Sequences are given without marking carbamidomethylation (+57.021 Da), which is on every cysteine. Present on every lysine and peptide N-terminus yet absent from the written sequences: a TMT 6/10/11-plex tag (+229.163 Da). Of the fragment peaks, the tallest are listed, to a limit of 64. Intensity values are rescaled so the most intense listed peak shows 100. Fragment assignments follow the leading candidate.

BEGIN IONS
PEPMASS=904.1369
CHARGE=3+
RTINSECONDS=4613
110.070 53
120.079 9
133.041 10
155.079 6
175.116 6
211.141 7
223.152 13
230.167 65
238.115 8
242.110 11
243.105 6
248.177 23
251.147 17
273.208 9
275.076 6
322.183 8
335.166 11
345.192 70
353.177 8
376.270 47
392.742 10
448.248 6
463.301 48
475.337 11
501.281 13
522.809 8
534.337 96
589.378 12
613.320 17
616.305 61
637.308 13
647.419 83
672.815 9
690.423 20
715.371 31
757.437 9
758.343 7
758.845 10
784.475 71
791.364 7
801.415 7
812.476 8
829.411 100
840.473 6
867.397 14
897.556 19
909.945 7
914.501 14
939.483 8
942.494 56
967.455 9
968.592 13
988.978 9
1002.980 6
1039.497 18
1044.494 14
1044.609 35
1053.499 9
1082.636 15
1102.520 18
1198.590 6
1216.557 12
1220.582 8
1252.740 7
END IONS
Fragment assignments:
- 110.070: imm(H)
- 133.041: imm(C(cam))
- 223.152: y2-H2O(2+)
- 230.167: cleaved tag
- 243.105: int(NQ)
- 251.147: int(LH)
- 275.076: int(CN)
- 322.183: int(ALH)
- 345.192: b1
- 376.270: y1
- 392.742: y5(2+)
- 463.301: y2
- 501.281: b3
- 534.337: y3
- 616.305: b4
- 647.419: y4
- 715.371: b5
- 784.475: y5
- 801.415: a6
- 829.411: b6
- 897.556: y6
- 914.501: a7
- 942.494: b7
- 968.592: y7
- 1082.636: y8
- 1102.520: b8
- 1216.557: b9
- 1252.740: y10
Proposed peptides:
  N(+0.98)GVDVNICNQNGLNALHLASK | 0.99
PTMs: deamidation on N1; Error: -14.2 ppm; Share of listed intensity explained: 72%; Bonds covered: 17 of 20; Source protein: Ankyrin-3 (Ank3, G5E8K5); Position in protein: 46-66; Order not shown by the fragments: G2-V3, Q10-N11, G12-L13

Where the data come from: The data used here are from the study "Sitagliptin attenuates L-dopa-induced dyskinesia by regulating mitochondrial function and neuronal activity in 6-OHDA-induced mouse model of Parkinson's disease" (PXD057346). Species of origin: Mus musculus. Experimental condition: run type: fraction series; material: striatum; mixed conditions: vehicle + L-dopa and sitagliptin + L-dopa; fraction: fraction 01. The sample was digested using trypsin. Setup: Orbitrap Exploris 240, HCD.